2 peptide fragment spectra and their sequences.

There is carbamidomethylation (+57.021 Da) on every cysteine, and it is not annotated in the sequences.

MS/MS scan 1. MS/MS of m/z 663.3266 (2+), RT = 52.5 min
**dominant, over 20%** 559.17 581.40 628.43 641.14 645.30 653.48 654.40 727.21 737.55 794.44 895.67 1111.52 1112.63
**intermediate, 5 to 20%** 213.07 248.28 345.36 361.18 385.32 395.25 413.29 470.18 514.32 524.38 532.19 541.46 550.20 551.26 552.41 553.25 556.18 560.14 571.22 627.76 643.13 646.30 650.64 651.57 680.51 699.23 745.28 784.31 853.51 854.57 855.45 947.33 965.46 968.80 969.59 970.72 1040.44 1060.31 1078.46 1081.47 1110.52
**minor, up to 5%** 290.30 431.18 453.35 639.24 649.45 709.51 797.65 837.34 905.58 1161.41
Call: EDWTGGVGYITK 0.99
PTMs: none
Calculated mass: 1324.6299 Da
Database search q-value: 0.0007
Protein's organism: Saccharomyces cerevisiae
Peaks accounted for:
y5+	581.40
y8+	794.44
y9+	895.67
y7+	737.55
b6-H2O+	628.43
b4-H2O+	514.32
b9-H2O+	947.33
y4+	524.38
y3+	361.18
y10++	541.46
y6+	680.51
b8-H2O+	784.31
b7+	745.28
y10+	1081.47
b3-H2O+	413.29
b10+	1078.46
b4+	532.19
b5-H2O+	571.22
b9+	965.46
y2+	248.28
b3+	431.18

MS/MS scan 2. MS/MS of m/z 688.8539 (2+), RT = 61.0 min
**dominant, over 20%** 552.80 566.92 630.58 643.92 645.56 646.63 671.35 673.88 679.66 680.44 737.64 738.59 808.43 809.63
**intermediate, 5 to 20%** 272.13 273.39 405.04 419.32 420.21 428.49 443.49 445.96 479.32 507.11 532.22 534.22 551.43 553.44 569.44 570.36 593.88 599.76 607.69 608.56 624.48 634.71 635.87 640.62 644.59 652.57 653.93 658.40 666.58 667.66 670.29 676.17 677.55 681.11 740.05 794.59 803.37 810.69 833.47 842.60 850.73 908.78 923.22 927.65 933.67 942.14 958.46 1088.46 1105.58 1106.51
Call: GSEPVVAGNFFPR 0.98
PTMs: none
Calculated mass: 1375.6884 Da
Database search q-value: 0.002
Protein's organism: Saccharomyces cerevisiae
Peaks accounted for:
y10++	552.80
y7+	808.43
precursor-H2O++	679.66
y7+ iso1	809.63
y6+	737.64
b6+	569.44
y3+	419.32
b7+	640.62
b10+	958.46
y2+	272.13
b11+	1105.58
y7++	405.04
b6-H2O+	551.43

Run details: Organism of origin: Saccharomyces cerevisiae. The study seeks yeast proteins whose older copies are preferentially retained by mother cells at division, which may contribute to replicative aging. Virgin G1 cells were grown through one synchronized cycle while newly synthesized proteins were labelled with stable-isotope amino acids; mother and daughter cells were then separated and their proteomes analysed in three datasets, each fractionated. The protein sample was treated with trypsin for digestion. Tandem mass spectra were obtained on LTQ Orbitrap. Expect fragment mass errors of up to 0.5 m/z.